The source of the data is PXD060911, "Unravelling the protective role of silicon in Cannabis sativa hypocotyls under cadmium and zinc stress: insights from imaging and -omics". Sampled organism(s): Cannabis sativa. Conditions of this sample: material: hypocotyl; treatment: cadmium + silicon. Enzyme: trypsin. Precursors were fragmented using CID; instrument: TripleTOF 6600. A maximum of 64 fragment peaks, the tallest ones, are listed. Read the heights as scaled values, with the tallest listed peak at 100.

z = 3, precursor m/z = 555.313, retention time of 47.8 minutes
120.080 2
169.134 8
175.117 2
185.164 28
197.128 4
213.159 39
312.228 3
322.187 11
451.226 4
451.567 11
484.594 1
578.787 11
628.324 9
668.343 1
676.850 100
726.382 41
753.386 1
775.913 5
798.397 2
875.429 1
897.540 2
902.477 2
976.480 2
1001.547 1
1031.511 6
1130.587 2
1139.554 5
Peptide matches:
  LVVPVYTAVRDEFR | confident, 99%
Molecular formula: C77H122N20O21 | Monoisotopic mass: 1662.9093 Da | Explained intensity: 95% | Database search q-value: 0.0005 | Neutral mass: 1662.917 Da | Order taken from the database: Y6-D11
Fragment ions:
120.080 2 immonium F
169.134 8 internal-VP-28
175.117 2 y1
185.164 28 a2
197.128 4 internal-VP
213.159 39 b2
312.228 3 b3
322.187 11 y2
451.226 4 y3
451.567 11 y11^3+
484.594 1 y12^3+
578.787 11 y9^2+
628.324 9 y10^2+
668.343 1 y11-17^2+
676.850 100 y11^2+
726.382 41 y12^2+
753.386 1 ?
775.913 5 y13^2+
798.397 2 ?
875.429 1 y7-17
897.540 2 ?
902.477 2 ?
976.480 2 y8-17
1001.547 1 ?
1031.511 6 ?
1130.587 2 ?
1139.554 5 y9-17